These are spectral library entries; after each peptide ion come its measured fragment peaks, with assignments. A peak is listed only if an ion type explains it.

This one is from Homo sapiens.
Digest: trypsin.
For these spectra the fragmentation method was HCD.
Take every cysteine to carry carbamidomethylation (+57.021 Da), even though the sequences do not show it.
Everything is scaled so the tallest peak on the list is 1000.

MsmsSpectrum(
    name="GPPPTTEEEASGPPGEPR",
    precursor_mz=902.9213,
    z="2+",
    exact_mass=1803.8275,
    ms2=[(155.082, 1000, "b2"), (825.884, 996, "y16^2+"), (127.087, 889, "a2"), (1650.764, 541, "y16"), (1553.710, 538, "y15"), (272.172, 381, "y2"), (252.135, 253, "b3"), (175.120, 228, "y1"), (709.363, 211, "y7"), (1125.517, 195, "y11"), (652.342, 90, "y6"), (796.393, 89, "y8"), (1355.614, 87, "y13"), (894.410, 79, "parent-17^2+"), (1254.568, 68, "y12"), (874.414, 65, "y17^2+"), (777.351, 63, "y15^2+"), (816.874, 61, "y16-18^2+"), (996.480, 60, "y10")]
)
Estimated probability: 0.99